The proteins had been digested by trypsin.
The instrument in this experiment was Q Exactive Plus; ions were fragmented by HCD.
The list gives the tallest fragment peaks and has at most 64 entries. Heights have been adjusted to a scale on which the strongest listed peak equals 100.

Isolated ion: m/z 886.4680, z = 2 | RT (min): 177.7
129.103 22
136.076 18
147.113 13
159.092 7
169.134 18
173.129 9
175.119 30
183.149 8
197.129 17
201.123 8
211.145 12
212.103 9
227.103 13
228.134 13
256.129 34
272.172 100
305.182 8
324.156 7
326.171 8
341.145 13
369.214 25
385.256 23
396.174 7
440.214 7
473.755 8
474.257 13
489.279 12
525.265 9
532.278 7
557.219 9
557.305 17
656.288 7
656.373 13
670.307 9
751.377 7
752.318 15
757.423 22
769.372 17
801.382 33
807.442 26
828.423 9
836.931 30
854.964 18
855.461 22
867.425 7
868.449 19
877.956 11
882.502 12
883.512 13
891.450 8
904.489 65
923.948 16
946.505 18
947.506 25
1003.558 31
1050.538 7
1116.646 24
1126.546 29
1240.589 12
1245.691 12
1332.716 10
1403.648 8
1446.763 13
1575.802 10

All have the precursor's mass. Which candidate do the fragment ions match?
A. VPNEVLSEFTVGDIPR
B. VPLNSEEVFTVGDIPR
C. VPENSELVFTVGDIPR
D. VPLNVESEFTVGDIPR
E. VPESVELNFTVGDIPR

Select C (VPENSELVFTVGDIPR).

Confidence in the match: confident
Marked peaks: 175.12: y1 +R | 272.17: y2 +P | 385.26: y3 +I | 557.31: y5 +GD | 656.37: y6 +V | 757.42: y7 +T | 904.49: y8 +F | 1003.56: y9 +V | 1116.65: y10 +L | 1245.69: y11 +E | 1332.72: y12 +S | 1446.76: y13 +N | 1575.80: y14 +E | 836.93: y15++ +P | 197.13: b2 +VP | 326.17: b3 +E | 440.21: b4 +N | 656.29: b6 +SE | 769.37: b7 +L | 868.45: b8 +V | 828.42: y15-NH3++ | 169.13: a2 | 877.96: p-NH3++ | 173.13: internal-TV-CO | 183.15: internal-IP-CO | 201.12: internal-TV | 211.15: internal-IP | 227.10: internal-PE | 341.15: internal-PEN | 557.22: internal-PENSE | 670.31: internal-PENSEL